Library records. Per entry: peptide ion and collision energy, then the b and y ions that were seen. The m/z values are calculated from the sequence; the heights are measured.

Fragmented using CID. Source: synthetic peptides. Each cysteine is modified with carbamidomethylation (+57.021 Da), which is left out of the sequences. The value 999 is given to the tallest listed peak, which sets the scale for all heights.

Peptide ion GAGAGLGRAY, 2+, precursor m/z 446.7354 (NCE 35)
BEGIN PEAKS
[182.081,315] (y_1)
[186.087,53] (b_3)
[253.118,105] (y_2)
[257.124,210] (b_4)
[314.146,105] (b_5)
[356.198,158] (b_9²⁺)
[382.706,315] (y_8²⁺)
[409.219,631] (y_3)
[427.230,421] (b_6)
[466.241,999] (y_4)
[579.325,789] (y_5)
[636.346,736] (y_6)
[640.353,158] (b_8)
[711.390,263] (b_9)
[764.405,105] (y_8)
END PEAKS

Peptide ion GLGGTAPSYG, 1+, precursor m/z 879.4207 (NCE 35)
BEGIN PEAKS
[326.135,20] (y_3)
[386.203,10] (b_5)
[423.187,999] (y_4)
[457.241,80] (b_6)
[494.225,150] (y_5)
[554.293,10] (b_7)
[595.272,30] (y_6)
[641.325,70] (b_8)
[652.294,40] (y_7)
[709.315,230] (y_8)
[804.389,719] (b_9)
END PEAKS

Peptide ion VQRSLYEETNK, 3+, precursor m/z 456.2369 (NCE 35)
BEGIN PEAKS
[147.113,30] (y_1)
[192.621,10] (b_3²⁺)
[228.134,120] (b_2)
[236.137,20] (b_4²⁺)
[261.156,70] (y_2)
[292.679,290] (b_5²⁺)
[310.648,60] (y_5²⁺)
[362.203,250] (y_3)
[374.211,210] (b_6²⁺)
[384.235,90] (b_3)
[392.180,519] (y_6²⁺)
[438.732,500] (b_7²⁺)
[448.722,50] (y_7²⁺)
[471.267,50] (b_4)
[491.246,629] (y_4)
[492.238,170] (y_8²⁺)
[503.254,120] (b_8²⁺)
[553.777,100] (b_9²⁺)
[570.288,709] (y_9²⁺)
[584.352,579] (b_5)
[610.799,80] (b_10²⁺)
[620.289,999] (y_5)
[634.318,769] (y_10²⁺)
[747.415,210] (b_6)
[783.352,360] (y_6)
[876.457,30] (b_7)
END PEAKS

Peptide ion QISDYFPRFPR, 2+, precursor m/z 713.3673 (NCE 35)
BEGIN PEAKS
[419.240,29] (y_3)
[491.767,999] (y_7²⁺)
[592.796,29] (y_9²⁺)
[649.338,59] (y_10²⁺)
[672.394,88] (y_5)
[982.526,88] (y_7)
END PEAKS

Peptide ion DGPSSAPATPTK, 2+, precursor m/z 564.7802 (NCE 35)
BEGIN PEAKS
[248.160,10] (y_2)
[270.108,20] (b_3)
[345.213,460] (y_3)
[357.140,50] (b_4)
[444.173,120] (b_5)
[446.261,70] (y_4)
[478.756,729] (y_10²⁺)
[507.267,70] (y_11²⁺)
[515.210,340] (b_6)
[517.298,20] (y_5)
[614.351,999] (y_6)
[683.299,40] (b_8)
[685.388,400] (y_7)
[772.420,220] (y_8)
[784.347,320] (b_9)
[859.452,50] (y_9)
[982.448,20] (b_11)
END PEAKS